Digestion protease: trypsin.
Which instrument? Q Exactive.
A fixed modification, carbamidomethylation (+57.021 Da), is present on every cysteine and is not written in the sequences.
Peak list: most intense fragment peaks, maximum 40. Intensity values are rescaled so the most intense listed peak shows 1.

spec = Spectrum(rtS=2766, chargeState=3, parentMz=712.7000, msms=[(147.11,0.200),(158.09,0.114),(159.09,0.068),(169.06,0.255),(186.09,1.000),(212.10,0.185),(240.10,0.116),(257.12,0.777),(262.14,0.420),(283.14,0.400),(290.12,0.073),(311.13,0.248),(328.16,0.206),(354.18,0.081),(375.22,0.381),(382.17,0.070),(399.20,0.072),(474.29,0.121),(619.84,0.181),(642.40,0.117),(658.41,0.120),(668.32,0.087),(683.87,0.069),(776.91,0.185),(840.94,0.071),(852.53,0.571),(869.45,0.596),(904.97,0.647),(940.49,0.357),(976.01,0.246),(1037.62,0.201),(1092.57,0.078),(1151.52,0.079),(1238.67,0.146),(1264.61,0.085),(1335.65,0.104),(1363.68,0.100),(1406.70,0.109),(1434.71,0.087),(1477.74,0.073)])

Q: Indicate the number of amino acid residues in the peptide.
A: Its length is 20 residues.

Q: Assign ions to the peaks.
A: 147.11 (y1), 262.14 (y2), 375.22 (y3), 474.29 (y4), 658.41 (y6), 1238.67 (y11), 619.84 (y11²⁺), 683.87 (y12²⁺), 776.91 (y13²⁺), 840.94 (y14²⁺), 869.45 (y15²⁺), 904.97 (y16²⁺), 940.49 (y17²⁺), 976.01 (y18²⁺), 186.09 (b2), 257.12 (b3), 328.16 (b4), 399.20 (b5), 169.06 (b2-NH3), 240.10 (b3-NH3), 311.13 (b4-NH3), 382.17 (b5-NH3), 158.09 (a2), 159.09 (immonium W)

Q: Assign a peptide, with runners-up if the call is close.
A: ANAAAGQWQPRPDDLAVLDK 99%